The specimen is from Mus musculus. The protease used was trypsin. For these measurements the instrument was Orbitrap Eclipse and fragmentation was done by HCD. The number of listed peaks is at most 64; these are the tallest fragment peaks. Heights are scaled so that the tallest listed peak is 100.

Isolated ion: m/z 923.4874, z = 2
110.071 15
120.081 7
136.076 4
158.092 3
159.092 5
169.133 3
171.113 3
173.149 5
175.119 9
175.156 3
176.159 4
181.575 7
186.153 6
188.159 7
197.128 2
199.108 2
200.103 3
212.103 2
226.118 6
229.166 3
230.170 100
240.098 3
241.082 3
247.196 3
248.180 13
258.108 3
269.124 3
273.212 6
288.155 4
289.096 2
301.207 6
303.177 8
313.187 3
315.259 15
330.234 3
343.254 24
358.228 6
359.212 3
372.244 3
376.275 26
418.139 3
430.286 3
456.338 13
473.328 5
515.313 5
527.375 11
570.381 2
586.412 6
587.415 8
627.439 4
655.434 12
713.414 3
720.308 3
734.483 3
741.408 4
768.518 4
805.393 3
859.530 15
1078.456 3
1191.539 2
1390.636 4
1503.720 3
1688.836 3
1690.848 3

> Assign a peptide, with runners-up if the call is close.
1) (tmt)-LLAQLTQEC(cam)QEQR	99%

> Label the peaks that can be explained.
- 158.092: y1-NH3
- 175.119: y1
- 230.170: tag ion
- 303.177: y2
- 313.187: LAQ internal
- 315.259: a1
- 343.254: b1
- 418.139: QEC(cam) internal
- 456.338: b2
- 527.375: b3
- 627.439: a4
- 655.434: b4
- 720.308: y5
- 768.518: b5
- 1078.456: y8
- 1191.539: y9
- 1390.636: y11
- 1503.720: y12

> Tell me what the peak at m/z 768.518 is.
The annotation at m/z 768.518 is b5, which stands for the first 5 residues (LLAQL), charge 1+.